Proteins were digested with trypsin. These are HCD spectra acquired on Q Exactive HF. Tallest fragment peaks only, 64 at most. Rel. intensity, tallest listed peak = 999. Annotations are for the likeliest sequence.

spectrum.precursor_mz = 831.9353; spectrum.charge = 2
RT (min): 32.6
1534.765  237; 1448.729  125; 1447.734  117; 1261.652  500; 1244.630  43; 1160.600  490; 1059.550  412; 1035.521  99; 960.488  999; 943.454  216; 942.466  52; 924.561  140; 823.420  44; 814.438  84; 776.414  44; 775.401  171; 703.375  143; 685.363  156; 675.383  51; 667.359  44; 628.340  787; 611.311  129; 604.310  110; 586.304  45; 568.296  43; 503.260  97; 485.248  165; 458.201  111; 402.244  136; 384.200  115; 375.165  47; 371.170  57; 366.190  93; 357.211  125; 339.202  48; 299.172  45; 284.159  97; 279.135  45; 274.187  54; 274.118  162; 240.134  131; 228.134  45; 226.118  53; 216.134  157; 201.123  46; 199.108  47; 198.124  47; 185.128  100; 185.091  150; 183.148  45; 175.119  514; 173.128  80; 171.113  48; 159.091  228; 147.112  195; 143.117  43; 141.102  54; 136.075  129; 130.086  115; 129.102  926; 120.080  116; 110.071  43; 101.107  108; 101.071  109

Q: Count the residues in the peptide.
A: A total of 14 residues.

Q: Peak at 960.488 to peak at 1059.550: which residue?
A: Difference 99.062, in line with valine (V) (residue mass 99.068).

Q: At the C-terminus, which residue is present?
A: That is arginine (R).

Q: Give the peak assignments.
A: 175.119 -> y1 +R, 274.187 -> y2 +V, 402.244 -> y3 +Q, 628.340 -> y5 +PE, 775.401 -> y6 +F, 960.488 -> y8 +QG, 1059.550 -> y9 +V, 1160.600 -> y10 +T, 1261.652 -> y11 +T, 1447.734 -> y12 +W, 1534.765 -> y13 +S, 216.134 -> b2 +KS, 503.260 -> b4 +WT, 604.310 -> b5 +T, 703.375 -> b6 +V, 1035.521 -> b9 +QGF, 611.311 -> y5-NH3, 943.454 -> y8-NH3, 1244.630 -> y11-NH3, 198.124 -> b2-H2O, 199.108 -> b2-NH3, 384.200 -> b3-H2O, 485.248 -> b4-H2O, 586.304 -> b5-H2O, 685.363 -> b6-H2O, 101.107 -> a1, 675.383 -> a6, 823.420 -> precursor-NH3^2, 173.128 -> int(TV-CO), 201.123 -> int(TV), 228.134 -> int(VQ), 274.118 -> int(SW), 375.165 -> int(SWT), 101.071 -> imm Q, 120.080 -> imm F, 159.091 -> imm W, 1448.729 -> y12 M+1

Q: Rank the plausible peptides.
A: KSWTTVQGFPEQVR, firm, 99%

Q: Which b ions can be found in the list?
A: b2, b4, b5, b6 and b9.

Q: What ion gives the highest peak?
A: For m/z 960.488, the assignment is y8: the last 8 residues (QGFPEQVR), charge 1+.

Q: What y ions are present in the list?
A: y1, y2, y3, y5, y6, y8, y9, y10, y11, y12 and y13.

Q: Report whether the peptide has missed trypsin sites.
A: The number of missed sites is 1: after K1.